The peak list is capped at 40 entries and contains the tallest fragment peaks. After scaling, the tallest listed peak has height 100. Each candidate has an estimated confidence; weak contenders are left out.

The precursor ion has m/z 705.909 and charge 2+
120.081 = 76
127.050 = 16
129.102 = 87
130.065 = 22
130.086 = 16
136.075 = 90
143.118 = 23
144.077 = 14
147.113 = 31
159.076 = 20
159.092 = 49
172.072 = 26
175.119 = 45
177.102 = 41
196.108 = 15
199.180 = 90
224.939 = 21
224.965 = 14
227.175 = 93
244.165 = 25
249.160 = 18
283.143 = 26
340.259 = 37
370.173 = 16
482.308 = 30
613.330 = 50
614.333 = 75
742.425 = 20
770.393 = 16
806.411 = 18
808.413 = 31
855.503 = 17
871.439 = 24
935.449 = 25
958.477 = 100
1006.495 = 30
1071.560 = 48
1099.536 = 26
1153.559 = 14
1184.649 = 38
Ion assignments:
- y1 +R, 175.119
- y4 +PPL, 482.308
- y6 +NC[Propionamide], 770.393
- y7 +T, 871.439
- y8 +S, 958.477
- y9 +I, 1071.560
- y10 +L, 1184.649
- b2 +LI, 227.175
- b3 +L, 340.259
- a2, 199.180
Match: LILISTNC[Propionamide]PPLR
Assignment confidence: 75%

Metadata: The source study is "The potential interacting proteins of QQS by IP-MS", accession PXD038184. The sample was sourced from Arabidopsis thaliana. Sample details: material: anthers; time: flower stage 12-15; extract: immunoprecipitate. The proteins had been digested by trypsin. Acquisition details: instrument LTQ, fragmentation HCD.